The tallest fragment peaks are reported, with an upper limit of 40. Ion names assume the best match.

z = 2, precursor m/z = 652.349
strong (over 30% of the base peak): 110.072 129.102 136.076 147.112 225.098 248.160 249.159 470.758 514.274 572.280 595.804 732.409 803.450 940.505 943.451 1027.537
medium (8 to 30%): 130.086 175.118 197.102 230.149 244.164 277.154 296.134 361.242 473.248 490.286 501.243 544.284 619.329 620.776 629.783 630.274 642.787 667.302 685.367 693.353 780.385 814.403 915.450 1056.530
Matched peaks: 803.450 (y7) | 249.159 (a2) | 514.274 (y9^2) | 136.076 (imm Y) | 470.758 (y8^2) | 248.160 (y2) | 1027.537 (y9) | 943.451 (b8) | 129.102 (y1-H2O) | 732.409 (y6) | 147.112 (y1) | 225.098 (internal SH) | 572.280 (b5) | 110.072 (imm H) | 595.804 (y10^2) | 940.505 (y8) | 277.154 (b2) | 130.086 (y1-NH3) | 619.329 (y5) | 685.367 (b6) | 296.134 (internal SHA) | 230.149 (y2-H2O) | 361.242 (y3) | 501.243 (b4) | 490.286 (y4) | 1056.530 (b9) | 197.102 (internal SH-CO) | 814.403 (b7) | 473.248 (a4) | 544.284 (a5) | 915.450 (a8)
First choice: LYSHAIEEITK
Conf.: 99%
Not ruled out: none found
PTMs: none; Protein: Oligopeptidase F (BATR1942_03410, A0ABM5LV82); Taxon: Bacillus atrophaeus; Observed mass: 1302.683 Da; Order taken from the database: none

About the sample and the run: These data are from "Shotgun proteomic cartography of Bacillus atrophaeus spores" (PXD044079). The biological source of the sample is Bacillus atrophaeus ATCC 9372. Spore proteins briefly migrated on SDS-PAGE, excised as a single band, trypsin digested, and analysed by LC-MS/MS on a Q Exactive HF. Protease used: trypsin. Instrument for these spectra: Q Exactive HF.